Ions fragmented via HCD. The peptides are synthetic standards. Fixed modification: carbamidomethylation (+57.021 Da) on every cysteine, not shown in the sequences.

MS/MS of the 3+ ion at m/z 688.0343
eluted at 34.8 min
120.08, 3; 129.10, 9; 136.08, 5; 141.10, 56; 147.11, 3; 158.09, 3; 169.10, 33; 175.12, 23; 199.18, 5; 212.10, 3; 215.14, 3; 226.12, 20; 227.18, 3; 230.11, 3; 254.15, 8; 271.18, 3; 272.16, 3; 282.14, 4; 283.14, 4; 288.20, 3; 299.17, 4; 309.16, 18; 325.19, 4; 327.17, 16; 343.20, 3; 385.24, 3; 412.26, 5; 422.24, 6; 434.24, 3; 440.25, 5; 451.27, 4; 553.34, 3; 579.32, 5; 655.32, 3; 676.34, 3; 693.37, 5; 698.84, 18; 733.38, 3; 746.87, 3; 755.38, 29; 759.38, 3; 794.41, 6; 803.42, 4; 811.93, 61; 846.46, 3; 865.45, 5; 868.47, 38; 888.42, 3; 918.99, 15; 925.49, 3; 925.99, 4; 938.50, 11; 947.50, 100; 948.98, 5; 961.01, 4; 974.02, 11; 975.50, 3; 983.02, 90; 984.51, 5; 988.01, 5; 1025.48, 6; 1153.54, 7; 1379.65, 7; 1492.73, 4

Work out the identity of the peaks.
* 175.12 = y1
* 288.20 = y2
* 451.27 = y3
* 579.32 = y4
* 693.37 = y5
* 794.41 = y6
* 865.45 = y7
* 1025.48 = y8
* 1153.54 = y9
* 655.32 = y10++
* 698.84 = y11++
* 755.38 = y12++
* 811.93 = y13++
* 868.47 = y14++
* 918.99 = y15++
* 947.50 = y16++
* 983.02 = y17++
* 169.10 = b2
* 226.12 = b3
* 327.17 = b4
* 440.25 = b5
* 553.34 = b6
* 158.09 = y1-NH3
* 271.18 = y2-NH3
* 434.24 = y3-NH3
* 676.34 = y5-NH3
* 1379.65 = y11-NH3
* 1492.73 = y12-NH3
* 746.87 = y12-NH3++
* 803.42 = y13-NH3++
* 938.50 = y16-H2O++
* 974.02 = y17-H2O++
* 309.16 = b4-H2O
* 422.24 = b5-H2O
* 733.38 = b14-H2O++
* 141.10 = a2
* 299.17 = a4
* 412.26 = a5
* 199.18 = int IL-CO
* 212.10 = int AGT-H2O
* 215.14 = int TI
* 227.18 = int IL
* 230.11 = int AGT
* 254.15 = int GTI-H2O
* 272.16 = int GTI
* 343.20 = int AGTI
* 385.24 = int GTIL
* 136.08 = imm. Y

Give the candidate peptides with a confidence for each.
PAGTILLSRQCATNQYLR
Estimated probability: 0.99
Alternatives: none

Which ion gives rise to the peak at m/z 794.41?
That peak, m/z 794.41, is y6: the last 6 residues (TNQYLR), charge 1+.